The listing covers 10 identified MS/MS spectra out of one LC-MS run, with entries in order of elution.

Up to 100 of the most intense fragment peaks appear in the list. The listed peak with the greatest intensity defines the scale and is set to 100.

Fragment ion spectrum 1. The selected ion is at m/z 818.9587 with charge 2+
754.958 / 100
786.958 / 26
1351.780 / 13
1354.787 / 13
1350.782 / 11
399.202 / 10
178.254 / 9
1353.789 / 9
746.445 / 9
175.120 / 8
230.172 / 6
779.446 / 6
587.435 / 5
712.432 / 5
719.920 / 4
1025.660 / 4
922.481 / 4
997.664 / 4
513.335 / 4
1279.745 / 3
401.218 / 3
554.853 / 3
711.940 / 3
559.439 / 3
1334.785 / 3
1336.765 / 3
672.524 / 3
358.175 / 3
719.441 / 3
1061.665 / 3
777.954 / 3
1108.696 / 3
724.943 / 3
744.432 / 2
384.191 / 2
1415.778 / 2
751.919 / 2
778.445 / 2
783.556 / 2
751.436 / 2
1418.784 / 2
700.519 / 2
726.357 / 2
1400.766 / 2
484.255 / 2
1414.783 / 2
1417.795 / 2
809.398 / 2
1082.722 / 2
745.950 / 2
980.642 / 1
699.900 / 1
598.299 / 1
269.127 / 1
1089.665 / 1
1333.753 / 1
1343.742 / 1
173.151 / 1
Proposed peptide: [+229.1629]-K[+229.1629]LM[+15.9949]QNM[+15.9949]PER
Confidence: 90%
Molecular formula: C63[13C]8H123N17[15N]2O20S2 | Explained intensity: 22% | Protein's organism: Desulfitobacterium hafniense | Order not fixed by the main ion series: M3-N5
Annotation:
ion	m/z
y1	175.120
tag ion	230.172
y3-17	384.191
y3	401.218
y4-64	484.255
a1	559.439
b1	587.435
y5-64	598.299
a2	672.524
b2	700.519
y6-64	726.357
b3-64	783.556
prec-64^2	786.958
b5-64	1025.660
a5	1061.665
b5	1089.665
b7	1333.753

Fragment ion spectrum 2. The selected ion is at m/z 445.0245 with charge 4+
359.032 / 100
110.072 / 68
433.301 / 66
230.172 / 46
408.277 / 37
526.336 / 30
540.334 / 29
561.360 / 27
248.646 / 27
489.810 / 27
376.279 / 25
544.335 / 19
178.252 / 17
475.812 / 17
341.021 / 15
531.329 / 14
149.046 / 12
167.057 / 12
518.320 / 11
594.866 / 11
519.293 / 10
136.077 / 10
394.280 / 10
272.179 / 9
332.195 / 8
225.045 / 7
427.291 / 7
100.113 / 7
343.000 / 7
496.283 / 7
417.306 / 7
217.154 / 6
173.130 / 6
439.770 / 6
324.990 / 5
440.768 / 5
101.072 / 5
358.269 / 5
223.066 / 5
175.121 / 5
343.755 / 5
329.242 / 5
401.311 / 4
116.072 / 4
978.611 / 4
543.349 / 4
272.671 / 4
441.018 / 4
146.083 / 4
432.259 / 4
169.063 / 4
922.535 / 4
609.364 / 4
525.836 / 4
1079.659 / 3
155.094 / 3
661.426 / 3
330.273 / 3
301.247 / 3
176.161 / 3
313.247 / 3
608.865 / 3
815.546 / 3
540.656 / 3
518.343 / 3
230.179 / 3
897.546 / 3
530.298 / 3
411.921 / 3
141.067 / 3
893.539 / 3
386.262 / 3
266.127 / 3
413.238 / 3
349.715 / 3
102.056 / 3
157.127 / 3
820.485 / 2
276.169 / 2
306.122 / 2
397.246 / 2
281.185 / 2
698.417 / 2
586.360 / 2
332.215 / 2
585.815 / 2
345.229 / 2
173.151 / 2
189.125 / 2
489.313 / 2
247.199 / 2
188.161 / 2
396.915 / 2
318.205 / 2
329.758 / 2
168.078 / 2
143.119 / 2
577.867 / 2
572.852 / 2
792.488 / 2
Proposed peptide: [+229.1629]-VK[+229.1629]EYTHQGK[+229.1629]
Confidence: 99%
Molecular formula: C72[13C]12H136N17[15N]3O21 | Explained intensity: 48% | Protein's organism: Desulfitobacterium hafniense | Order not fixed by the main ion series: none
Annotation:
ion	m/z
imm Q	101.072
imm E	102.056
imm H	110.072
imm Y	136.077
y2^2	217.154
tag ion	230.172
internal-HQ	266.127
y3-17^2	272.671
y3^2	281.185
a1	301.247
b1	329.242
b2^2	343.755
y4^2	349.715
y1-18	358.269
y1	376.279
b3^2	408.277
y2	433.301
prec-17^4	440.768
prec-17^4+i	441.018
b4^2	489.810
b5-18^2	531.329
b5^2	540.334
y3-18	543.349
y3-17	544.335
y3	561.360
b6^2	608.865
b6^2+i	609.364
y4	698.417
b3	815.546
b4	978.611
b5	1079.659

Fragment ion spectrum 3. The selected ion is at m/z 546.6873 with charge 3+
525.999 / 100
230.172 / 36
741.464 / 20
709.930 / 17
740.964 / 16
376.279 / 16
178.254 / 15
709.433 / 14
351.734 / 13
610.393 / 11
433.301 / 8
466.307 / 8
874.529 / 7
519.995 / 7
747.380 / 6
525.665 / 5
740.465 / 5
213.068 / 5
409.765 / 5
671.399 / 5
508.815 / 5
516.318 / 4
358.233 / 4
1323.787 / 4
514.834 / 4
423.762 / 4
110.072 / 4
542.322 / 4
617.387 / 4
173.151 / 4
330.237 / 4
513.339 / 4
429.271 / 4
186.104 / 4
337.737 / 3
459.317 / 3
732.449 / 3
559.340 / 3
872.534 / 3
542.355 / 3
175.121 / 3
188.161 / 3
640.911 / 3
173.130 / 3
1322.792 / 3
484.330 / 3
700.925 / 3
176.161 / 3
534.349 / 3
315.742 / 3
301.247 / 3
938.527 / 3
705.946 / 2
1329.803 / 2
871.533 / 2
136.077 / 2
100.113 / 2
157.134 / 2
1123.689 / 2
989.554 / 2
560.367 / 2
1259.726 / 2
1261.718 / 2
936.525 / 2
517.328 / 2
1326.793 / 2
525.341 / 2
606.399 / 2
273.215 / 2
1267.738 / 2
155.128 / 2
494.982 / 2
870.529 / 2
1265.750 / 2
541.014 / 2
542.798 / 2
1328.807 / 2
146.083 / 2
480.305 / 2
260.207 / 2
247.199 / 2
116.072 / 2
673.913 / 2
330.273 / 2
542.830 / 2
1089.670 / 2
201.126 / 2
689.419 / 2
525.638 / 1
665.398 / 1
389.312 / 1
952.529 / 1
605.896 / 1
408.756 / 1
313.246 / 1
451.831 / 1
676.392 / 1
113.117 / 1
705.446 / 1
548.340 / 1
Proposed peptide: [+229.1629]-QALEK[+229.1629]PHK[+229.1629]
Confidence: 90%
Molecular formula: C66[13C]12H131N16[15N]3O18 | Explained intensity: 20% | Protein's organism: Desulfitobacterium hafniense | Order not fixed by the main ion series: none
Annotation:
ion	m/z
imm H	110.072
tag ion	230.172
a1	330.237
b1	358.233
y1	376.279
b2	429.271
y4^2	484.330
y2	513.339
b5^2	514.834
prec-17^3	541.014
b3	542.355
y3	610.393
y7^2	640.911
b4	671.399

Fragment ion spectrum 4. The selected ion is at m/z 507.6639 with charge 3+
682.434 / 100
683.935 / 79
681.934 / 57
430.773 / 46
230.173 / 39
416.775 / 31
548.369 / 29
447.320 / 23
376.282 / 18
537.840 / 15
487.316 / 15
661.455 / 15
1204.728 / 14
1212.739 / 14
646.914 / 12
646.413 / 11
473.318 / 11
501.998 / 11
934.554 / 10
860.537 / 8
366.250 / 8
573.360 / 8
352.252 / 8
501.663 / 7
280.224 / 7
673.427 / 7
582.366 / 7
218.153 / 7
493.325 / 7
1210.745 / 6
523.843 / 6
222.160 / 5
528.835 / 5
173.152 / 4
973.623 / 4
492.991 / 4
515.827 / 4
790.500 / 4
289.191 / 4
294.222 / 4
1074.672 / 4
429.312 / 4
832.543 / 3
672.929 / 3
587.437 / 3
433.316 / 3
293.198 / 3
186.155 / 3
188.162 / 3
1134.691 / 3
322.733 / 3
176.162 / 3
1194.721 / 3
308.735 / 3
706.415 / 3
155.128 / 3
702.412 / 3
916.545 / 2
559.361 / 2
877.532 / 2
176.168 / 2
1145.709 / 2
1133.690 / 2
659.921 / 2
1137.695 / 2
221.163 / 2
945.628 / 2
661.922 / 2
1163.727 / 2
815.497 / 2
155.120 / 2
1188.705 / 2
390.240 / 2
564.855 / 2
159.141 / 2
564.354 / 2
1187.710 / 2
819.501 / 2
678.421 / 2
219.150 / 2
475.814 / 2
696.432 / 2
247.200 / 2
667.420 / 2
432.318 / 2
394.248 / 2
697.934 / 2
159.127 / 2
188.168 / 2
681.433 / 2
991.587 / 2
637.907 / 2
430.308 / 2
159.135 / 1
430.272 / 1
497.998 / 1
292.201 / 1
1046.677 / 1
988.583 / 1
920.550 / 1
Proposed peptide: [+229.1629]-K[+229.1629]GSELTAK[+229.1629]
Confidence: 99%
Molecular formula: C59[13C]12H124N13[15N]3O19 | Explained intensity: 37% | Protein's organism: Desulfitobacterium hafniense | Order not fixed by the main ion series: none
Annotation:
ion	m/z
tag ion	230.173
b1^2	294.222
b2^2	322.733
b3^2	366.250
y1	376.282
y2-18	429.312
b4^2	430.773
y2	447.320
b5^2	487.316
prec-18^3	501.663
prec-18^3+i	501.998
b6-18^2	528.835
b6^2	537.840
y3	548.369
b7-18^2	564.354
b7-18^2+i	564.855
b7^2	573.360
b1	587.437
y4	661.455
y5	790.500
a4	832.543
b4	860.537
y6	877.532
y7-18	916.545
y7	934.554
a5	945.628
b5	973.623
a6	1046.677
b6	1074.672
b7	1145.709

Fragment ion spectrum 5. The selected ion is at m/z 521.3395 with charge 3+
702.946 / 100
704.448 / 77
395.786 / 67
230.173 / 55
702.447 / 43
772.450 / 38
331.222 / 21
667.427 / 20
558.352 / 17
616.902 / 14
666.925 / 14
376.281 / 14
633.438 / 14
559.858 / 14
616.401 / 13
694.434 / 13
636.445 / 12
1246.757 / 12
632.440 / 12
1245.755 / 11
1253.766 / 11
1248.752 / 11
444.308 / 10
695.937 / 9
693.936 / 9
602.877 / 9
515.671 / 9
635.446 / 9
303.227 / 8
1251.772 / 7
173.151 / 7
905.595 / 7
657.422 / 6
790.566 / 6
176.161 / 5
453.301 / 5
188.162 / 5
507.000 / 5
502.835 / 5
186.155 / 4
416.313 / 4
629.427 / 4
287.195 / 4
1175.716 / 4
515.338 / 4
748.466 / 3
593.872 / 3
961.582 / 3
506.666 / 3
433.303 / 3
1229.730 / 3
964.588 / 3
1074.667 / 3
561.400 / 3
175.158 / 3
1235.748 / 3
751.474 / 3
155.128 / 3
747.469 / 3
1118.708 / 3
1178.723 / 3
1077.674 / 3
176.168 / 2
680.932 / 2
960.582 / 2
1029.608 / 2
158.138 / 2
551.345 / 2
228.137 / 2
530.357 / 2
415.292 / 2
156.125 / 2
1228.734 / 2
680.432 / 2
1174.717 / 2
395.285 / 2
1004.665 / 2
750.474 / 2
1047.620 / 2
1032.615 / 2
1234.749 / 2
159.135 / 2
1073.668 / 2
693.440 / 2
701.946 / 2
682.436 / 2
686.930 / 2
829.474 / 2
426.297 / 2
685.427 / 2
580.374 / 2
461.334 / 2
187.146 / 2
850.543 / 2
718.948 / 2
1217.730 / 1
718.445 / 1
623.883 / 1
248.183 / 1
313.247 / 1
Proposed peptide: [+229.1629]-TINVDGK[+229.1629]K[+229.1629]
Confidence: 99%
Molecular formula: C61[13C]12H127N14[15N]3O19 | Explained intensity: 39% | Protein's organism: Desulfitobacterium hafniense | Order not fixed by the main ion series: none
Annotation:
ion	m/z
tag ion	230.173
a1	303.227
b1	331.222
y1	376.281
y3^2	395.786
a2	416.313
b2-18	426.297
b2	444.308
y4^2	453.301
y5^2	502.835
prec-18^3	515.338
prec-17^3	515.671
a3	530.357
y6-17^2	551.345
b3	558.352
y6^2	559.858
b7^2	593.872
y7^2	616.401
y7^2+i	616.902
a4	629.427
b4	657.422
b5	772.450
y3	790.566
b6	829.474
y4	905.595
y5	1004.665
y6	1118.708

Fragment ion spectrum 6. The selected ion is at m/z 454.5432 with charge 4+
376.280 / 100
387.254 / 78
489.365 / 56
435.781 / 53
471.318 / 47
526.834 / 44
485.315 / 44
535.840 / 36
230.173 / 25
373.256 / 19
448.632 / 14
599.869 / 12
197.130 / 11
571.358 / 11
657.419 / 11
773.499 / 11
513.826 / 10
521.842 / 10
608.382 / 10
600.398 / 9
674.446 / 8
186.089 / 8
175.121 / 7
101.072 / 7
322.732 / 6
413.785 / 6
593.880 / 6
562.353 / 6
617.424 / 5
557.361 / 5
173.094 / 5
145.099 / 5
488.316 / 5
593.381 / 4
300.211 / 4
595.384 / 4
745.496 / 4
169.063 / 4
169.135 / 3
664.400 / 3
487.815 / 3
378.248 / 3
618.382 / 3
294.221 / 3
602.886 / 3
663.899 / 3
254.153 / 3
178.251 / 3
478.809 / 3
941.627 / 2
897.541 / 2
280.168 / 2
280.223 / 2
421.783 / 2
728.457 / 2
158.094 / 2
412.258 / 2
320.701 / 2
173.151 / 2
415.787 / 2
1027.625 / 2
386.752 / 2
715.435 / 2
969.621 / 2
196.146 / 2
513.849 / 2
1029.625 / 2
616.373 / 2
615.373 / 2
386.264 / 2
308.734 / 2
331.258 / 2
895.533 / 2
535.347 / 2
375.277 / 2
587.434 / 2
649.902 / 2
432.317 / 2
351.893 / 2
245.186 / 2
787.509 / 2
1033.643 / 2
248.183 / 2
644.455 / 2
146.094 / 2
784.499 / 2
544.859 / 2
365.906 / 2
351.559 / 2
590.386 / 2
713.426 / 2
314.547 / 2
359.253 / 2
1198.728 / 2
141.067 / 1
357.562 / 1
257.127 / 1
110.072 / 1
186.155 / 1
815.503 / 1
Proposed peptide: [+229.1629]-K[+229.1629]GEPVTAGQLK[+229.1629]
Confidence: 99%
Molecular formula: C73[13C]12H146N17[15N]3O22 | Explained intensity: 70% | Protein's organism: Desulfitobacterium hafniense | Order not fixed by the main ion series: none
Annotation:
ion	m/z
imm Q	101.072
internal-TA-28	145.099
internal-GQ-28	158.094
internal-PV-28	169.135
internal-TA	173.094
internal-GQ	186.089
internal-PV	197.130
tag ion	230.173
y2^2	245.186
internal-AGQ	257.127
b1^2	294.221
b2^2	322.732
y1-17	359.253
y1	376.280
b3-18^2	378.248
b3^2	387.254
b4^2	435.781
b5^2	485.315
y2	489.365
b6-18^2	526.834
b6^2	535.840
b7-18^2	562.353
b7^2	571.358
b1	587.434
b8^2	599.869
y3-17	600.398
y3	617.424
b2	644.455
y4-17	657.419
b9^2	663.899
b9^2+i	664.400
y4	674.446
y5-17	728.457
b3	773.499
a5	941.627
b5	969.621
b8	1198.728

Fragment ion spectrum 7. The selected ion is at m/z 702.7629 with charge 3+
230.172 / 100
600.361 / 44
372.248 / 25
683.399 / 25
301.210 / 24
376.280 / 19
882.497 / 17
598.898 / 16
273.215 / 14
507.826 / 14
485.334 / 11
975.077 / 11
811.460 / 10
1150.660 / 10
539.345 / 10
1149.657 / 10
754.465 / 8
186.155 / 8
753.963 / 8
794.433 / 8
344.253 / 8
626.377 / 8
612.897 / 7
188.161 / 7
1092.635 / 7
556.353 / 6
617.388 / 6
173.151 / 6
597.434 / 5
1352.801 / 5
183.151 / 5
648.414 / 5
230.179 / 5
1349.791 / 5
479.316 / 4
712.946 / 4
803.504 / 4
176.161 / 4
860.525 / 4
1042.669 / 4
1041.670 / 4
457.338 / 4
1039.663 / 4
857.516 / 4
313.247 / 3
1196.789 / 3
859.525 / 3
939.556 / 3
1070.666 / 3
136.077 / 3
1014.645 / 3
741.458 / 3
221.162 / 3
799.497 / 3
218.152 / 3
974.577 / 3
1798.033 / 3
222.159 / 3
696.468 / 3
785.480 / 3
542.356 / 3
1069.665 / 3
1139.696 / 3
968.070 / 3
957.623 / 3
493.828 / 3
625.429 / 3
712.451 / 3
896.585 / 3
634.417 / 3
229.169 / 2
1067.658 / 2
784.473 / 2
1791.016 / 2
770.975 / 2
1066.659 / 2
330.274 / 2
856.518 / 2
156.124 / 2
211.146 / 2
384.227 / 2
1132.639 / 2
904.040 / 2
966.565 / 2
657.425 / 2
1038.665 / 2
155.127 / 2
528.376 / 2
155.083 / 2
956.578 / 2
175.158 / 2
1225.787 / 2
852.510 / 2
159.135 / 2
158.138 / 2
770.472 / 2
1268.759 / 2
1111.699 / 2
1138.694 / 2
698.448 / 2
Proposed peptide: [+229.1629]-AALDK[+229.1629]GPIAQGSYK[+229.1629]
Confidence: 99%
Molecular formula: C87[13C]12H163N20[15N]3O26 | Explained intensity: 67% | Protein's organism: Desulfitobacterium hafniense | Order not fixed by the main ion series: none
Annotation:
ion	m/z
imm Y	136.077
internal-GP	155.083
internal-PI-28	183.151
internal-PI	211.146
tag ion	230.172
a1	273.215
b1	301.210
a2	344.253
b2	372.248
y1	376.280
a3	457.338
b5^2	479.316
b3	485.334
b6^2	507.826
y2	539.345
b7^2	556.353
b4	600.361
b8^2	612.897
internal-K[+229.1629]GPI	625.429
y3	626.377
b9^2	648.414
y4	683.399
b10^2	712.451
b10^2+i	712.946
y10^2	753.963
y10^2+i	754.465
b12^2	784.473
y5-17	794.433
y5	811.460
y6	882.497
b5	957.623
b6	1014.645
y8	1092.635
b7	1111.699
y9-17	1132.639
y9	1149.657
y9+i	1150.660

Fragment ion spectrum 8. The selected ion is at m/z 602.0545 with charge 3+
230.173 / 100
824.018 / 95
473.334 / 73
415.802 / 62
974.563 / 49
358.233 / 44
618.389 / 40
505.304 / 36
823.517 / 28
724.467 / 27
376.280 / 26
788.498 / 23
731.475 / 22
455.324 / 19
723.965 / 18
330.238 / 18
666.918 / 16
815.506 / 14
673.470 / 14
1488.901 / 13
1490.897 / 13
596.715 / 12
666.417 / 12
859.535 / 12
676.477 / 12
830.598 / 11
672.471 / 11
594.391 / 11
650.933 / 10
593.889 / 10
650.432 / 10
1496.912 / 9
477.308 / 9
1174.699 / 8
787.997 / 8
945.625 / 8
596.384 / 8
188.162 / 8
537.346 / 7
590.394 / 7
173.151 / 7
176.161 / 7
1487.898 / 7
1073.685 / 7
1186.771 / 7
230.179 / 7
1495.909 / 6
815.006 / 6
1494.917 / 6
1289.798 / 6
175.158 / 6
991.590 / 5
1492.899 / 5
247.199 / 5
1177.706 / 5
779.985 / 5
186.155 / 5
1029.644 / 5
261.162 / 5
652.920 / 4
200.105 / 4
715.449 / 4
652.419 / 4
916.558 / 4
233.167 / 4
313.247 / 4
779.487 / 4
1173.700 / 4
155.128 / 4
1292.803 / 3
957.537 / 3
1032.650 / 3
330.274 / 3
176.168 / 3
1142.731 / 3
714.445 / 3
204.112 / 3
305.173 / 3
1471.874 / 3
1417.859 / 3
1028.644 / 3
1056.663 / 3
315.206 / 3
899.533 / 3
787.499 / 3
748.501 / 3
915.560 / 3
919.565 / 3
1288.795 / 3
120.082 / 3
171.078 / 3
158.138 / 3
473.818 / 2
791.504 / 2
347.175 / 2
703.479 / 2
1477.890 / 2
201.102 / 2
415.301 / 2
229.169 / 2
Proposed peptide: [+229.1629]-QFLLQDK[+229.1629]PK[+229.1629]
Confidence: 99%
Molecular formula: C76[13C]12H145N16[15N]3O20 | Explained intensity: 61% | Protein's organism: Desulfitobacterium hafniense | Order not fixed by the main ion series: none
Annotation:
ion	m/z
imm F	120.082
tag ion	230.173
internal-FL-28	233.167
internal-FL	261.162
a1	330.238
b1	358.233
y1	376.280
y3^2	415.802
y2-18	455.324
y2	473.334
a2	477.308
b2	505.304
y5^2	537.346
a3	590.394
y6^2	593.889
y6^2+i	594.391
prec-17^3	596.384
prec-17^3+i	596.715
b3	618.389
y7^2	650.432
y7^2+i	650.933
b7^2	666.417
b7^2+i	666.918
a4	703.479
b4-17	714.445
y8-17^2	715.449
y8^2	723.965
y8^2+i	724.467
b4	731.475
y3	830.598
b5	859.535
y4	945.625
b6-17	957.537
b6	974.563
y5-17	1056.663
y5	1073.685
y6	1186.771

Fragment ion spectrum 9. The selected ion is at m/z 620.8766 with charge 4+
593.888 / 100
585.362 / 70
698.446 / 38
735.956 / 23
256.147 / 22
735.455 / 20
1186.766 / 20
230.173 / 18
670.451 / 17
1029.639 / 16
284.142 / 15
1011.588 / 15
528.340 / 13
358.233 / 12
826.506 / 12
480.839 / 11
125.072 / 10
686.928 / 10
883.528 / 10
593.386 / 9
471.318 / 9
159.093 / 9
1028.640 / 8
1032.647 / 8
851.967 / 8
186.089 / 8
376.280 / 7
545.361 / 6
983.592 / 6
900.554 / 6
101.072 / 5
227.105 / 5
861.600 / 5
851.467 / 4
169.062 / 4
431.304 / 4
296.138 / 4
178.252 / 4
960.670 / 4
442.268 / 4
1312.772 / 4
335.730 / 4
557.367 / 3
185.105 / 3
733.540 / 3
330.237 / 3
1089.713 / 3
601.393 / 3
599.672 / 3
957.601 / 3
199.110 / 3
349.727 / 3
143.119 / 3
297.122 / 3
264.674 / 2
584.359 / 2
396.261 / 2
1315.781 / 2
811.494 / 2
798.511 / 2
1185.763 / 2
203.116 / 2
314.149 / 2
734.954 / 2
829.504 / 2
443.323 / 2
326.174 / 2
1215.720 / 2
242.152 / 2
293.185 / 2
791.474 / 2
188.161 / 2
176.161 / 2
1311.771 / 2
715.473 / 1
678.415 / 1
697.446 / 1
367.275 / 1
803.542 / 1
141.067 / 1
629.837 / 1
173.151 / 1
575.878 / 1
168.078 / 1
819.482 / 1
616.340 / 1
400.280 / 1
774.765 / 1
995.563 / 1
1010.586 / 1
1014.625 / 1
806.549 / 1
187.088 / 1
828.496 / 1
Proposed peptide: [+229.1629]-QLGGIQGQPWPEVQK[+229.1629]K[+229.1629]
Confidence: 99%
Molecular formula: C105[13C]12H189N26[15N]3O29 | Explained intensity: 77% | Protein's organism: Desulfitobacterium hafniense | Order not fixed by the main ion series: none
Annotation:
ion	m/z
imm Q	101.072
imm W	159.093
internal-QG	186.089
internal-PE-28	199.110
internal-PE	227.105
tag ion	230.173
internal-IQ	242.152
internal-PW-28	256.147
internal-PW	284.142
internal-QGQ	314.149
internal-PEV	326.174
a1	330.237
b1	358.233
y2^2	367.275
y1	376.280
y6^3	396.261
y3^2	431.304
a2	443.323
b2	471.318
y4^2	480.839
b3	528.340
y5^2	545.361
a4	557.367
b4	585.362
y6^2	593.888
a5	670.451
y7-17^2	678.415
y7^2	686.928
b5	698.446
y2	733.540
y8^2	735.455
y8^2+i	735.956
a6	798.511
internal-PEVQK[+229.1629]	811.494
y10-17^2	819.482
b6	826.506
y3	861.600
b7	883.528
y4	960.670
a8	983.592
b8	1011.588
y5	1089.713
y6	1186.766

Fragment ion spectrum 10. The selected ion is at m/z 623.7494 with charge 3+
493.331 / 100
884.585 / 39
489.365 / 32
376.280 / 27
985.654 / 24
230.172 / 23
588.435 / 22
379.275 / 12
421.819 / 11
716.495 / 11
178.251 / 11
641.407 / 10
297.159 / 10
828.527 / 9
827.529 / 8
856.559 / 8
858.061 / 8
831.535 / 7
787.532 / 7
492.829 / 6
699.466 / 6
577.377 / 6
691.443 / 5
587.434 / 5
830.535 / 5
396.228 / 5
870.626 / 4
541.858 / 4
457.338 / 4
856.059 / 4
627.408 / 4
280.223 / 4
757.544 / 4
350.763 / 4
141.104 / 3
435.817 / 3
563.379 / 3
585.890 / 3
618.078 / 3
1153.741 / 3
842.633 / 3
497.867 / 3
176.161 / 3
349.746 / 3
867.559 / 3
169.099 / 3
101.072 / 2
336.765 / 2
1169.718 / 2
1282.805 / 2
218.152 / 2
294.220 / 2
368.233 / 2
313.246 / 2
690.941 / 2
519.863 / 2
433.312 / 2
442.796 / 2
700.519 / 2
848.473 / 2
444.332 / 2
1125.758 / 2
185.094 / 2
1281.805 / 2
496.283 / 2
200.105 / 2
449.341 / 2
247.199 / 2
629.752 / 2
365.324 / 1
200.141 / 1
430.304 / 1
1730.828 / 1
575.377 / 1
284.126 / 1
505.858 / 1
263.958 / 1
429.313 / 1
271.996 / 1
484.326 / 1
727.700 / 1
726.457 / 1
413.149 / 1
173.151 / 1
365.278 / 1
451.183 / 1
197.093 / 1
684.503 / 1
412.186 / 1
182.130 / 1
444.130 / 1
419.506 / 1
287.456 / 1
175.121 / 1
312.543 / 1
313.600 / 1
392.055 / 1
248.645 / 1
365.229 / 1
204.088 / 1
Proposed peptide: [+229.1629]-K[+229.1629]LGLDPAQVLK[+229.1629]
Confidence: 99%
Molecular formula: C78[13C]12H156N17[15N]3O21 | Explained intensity: 70% | Protein's organism: Desulfitobacterium hafniense | Order not fixed by the main ion series: none
Annotation:
ion	m/z
imm Q	101.072
internal-PA-28	141.104
internal-PA	169.099
internal-AQ	200.105
tag ion	230.172
internal-DPA	284.126
b1^2	294.220
internal-PAQ	297.159
b2^2	350.763
y1	376.280
b3^2	379.275
internal-PAQV	396.228
internal-DPAQ	412.186
b4^2	435.817
y6^2	442.796
b5-18^2	484.326
y2	489.365
b5^2	493.331
b6^2	541.858
b7^2	577.377
b1	587.434
y3	588.435
prec-17^3	618.078
b8^2	641.407
b9^2	690.941
y4-17	699.466
b2	700.519
y4	716.495
b3	757.544
y5	787.532
a4	842.633
y6-17	867.559
b4	870.626
y6	884.585
b5	985.654
a7	1125.758
b7	1153.741
y9	1169.718
b8	1281.805
y10	1282.805

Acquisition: The sample under study is from Desulfitobacterium hafniense DCB-2. Digestion protease: trypsin. Fragmentation: HCD; instrument: Orbitrap Fusion Lumos.